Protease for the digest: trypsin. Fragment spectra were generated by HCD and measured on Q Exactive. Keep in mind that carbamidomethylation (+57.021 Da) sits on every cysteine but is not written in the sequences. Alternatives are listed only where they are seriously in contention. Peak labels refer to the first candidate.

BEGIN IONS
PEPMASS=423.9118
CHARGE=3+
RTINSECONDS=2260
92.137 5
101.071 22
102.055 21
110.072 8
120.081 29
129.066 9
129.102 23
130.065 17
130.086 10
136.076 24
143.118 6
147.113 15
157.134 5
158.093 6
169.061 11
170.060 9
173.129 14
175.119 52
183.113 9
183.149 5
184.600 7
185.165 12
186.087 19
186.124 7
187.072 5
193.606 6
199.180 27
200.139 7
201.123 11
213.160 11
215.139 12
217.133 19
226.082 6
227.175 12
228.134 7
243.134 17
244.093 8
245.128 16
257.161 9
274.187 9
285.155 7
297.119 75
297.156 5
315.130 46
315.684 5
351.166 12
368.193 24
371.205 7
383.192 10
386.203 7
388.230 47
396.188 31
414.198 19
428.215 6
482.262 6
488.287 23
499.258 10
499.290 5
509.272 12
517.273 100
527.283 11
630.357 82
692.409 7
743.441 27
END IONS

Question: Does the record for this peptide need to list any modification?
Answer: No, there is none to report.

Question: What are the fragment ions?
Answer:
y1 +R: 175.12
y2 +V: 274.19
y3 +N: 388.23
y4 +E: 517.27
y5 +L: 630.36
y5++: 315.68
y6 +L: 743.44
b2 +EG: 187.07
b3 +Q: 315.13
b4 +V: 414.20
b5 +L: 527.28
y1-NH3: 158.09
y2-NH3: 257.16
y3-NH3: 371.21
y4-H2O: 499.26
b2-H2O: 169.06
b3-H2O: 297.12
b4-H2O: 396.19
b5-H2O: 509.27
a1: 102.06
a4: 386.20
a5: 499.29
int VL-CO: 185.17
int GQ: 186.09
int LL-CO: 199.18
int QV-CO: 200.14
int VL: 213.16
int LE-CO: 215.14
int EN-H2O: 226.08
int LL: 227.18
int QV: 228.13
int LE: 243.13
int EN: 244.09
int GQV: 285.16
imm. Q: 101.07

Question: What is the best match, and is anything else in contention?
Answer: EGQVLLLENVR [0.99]

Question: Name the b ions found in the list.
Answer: b2, b3, b4 and b5.